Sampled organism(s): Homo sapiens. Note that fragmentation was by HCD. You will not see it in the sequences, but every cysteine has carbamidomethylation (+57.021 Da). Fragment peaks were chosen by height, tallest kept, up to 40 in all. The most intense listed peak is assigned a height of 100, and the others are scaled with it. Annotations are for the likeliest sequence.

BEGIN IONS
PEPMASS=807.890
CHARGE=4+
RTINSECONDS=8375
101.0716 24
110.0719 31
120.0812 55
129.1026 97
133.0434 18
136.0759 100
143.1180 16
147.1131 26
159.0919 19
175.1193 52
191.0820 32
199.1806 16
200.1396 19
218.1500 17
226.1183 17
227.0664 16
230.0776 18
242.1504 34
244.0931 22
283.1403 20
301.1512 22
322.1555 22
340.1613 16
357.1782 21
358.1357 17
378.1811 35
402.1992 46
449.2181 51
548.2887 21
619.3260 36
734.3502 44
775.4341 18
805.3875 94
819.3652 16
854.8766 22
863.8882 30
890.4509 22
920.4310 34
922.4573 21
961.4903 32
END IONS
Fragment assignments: 147.1131 = y1; 218.1500 = y2; 378.1811 = y3; 449.2181 = y4; 548.2887 = y5; 619.3260 = y6; 734.3502 = y7; 805.3875 = y8; 301.1512 = b3; 402.1992 = b4; 863.8882 = b17++; 920.4310 = b18++; 129.1026 = y1-H2O; 200.1396 = y2-H2O; 283.1403 = b3-H2O; 819.3652 = b16-H2O++; 854.8766 = b17-H2O++; 226.1183 = PGA internal; 230.0776 = DN internal; 242.1504 = LQ internal; 244.0931 = QD internal; 357.1782 = LQD internal; 358.1357 = QDN internal; 101.0716 = imm. Q; 110.0719 = imm. H; 133.0434 = imm. C(cam)
Proposed peptides:
1. DGKTPGAVNACHLSCSALLQDNIADAVACAK with an M+1 precursor (confidence 85%)
Molecular formula: C132H219N41O47S3
Share of listed intensity explained: 66%
Bonds covered: 12 of 30
Source protein: Lysozyme C (LYZ, P61626)
Protein positions: 85-115
Observed mass: 3227.531 Da (M+1 peak)